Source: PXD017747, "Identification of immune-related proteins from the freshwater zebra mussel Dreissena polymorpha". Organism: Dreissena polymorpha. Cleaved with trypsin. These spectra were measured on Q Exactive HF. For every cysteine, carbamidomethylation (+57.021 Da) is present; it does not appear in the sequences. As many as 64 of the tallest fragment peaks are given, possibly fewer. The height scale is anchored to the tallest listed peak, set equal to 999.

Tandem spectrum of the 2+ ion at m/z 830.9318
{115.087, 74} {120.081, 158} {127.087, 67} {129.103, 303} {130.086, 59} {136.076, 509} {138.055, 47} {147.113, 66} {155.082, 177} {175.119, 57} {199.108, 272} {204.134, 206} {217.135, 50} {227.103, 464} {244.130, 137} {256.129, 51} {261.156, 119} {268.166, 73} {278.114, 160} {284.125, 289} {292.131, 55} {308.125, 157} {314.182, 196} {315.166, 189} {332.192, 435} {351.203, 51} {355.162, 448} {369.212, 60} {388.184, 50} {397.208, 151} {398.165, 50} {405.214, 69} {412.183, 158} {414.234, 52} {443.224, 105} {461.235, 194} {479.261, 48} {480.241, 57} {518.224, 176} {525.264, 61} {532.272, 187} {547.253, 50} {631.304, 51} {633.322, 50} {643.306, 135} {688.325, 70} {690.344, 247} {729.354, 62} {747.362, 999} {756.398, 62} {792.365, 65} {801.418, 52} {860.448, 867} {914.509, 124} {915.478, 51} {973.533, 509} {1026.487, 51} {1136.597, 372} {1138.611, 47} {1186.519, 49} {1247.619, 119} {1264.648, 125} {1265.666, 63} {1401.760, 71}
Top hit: LGPEQYILGGTAEQGK (0.99)
Mods: none
Precursor error: +1.4 ppm
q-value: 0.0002
Protein match: Vitellogenin domain-containing protein (DPMN_085284, A0A9D3YGL5)
Protein positions: 1490-1505
Species: Dreissena polymorpha
Order not shown by the fragments: L1-P3
Ion assignments: 127.09 is internal GP-CO, 129.10 is y1-H2O, 130.09 is y1-NH3, 136.08 is imm Y, 147.11 is y1, 155.08 is internal GP, 199.11 is internal PE-CO, 204.13 is y2, 227.10 is internal PE, 268.17 is b3, 284.13 is internal GPE, 292.13 is internal QY, 314.18 is y3-H2O, 315.17 is y3-NH3, 332.19 is y3, 355.16 is internal PEQ, 369.21 is a4, 397.21 is b4, 405.21 is internal QYI, 412.18 is internal GPEQ, 443.22 is y4-H2O, 461.24 is y4, 518.22 is internal PEQY, 525.26 is b5, 532.27 is y5, 633.32 is y6, 688.33 is b6, 690.34 is y7, 729.35 is y8-H2O, 747.36 is y8, 801.42 is b7, 860.45 is y9, 914.51 is b8, 973.53 is y10, 1136.60 is y11, 1247.62 is y12-NH3, 1264.65 is y12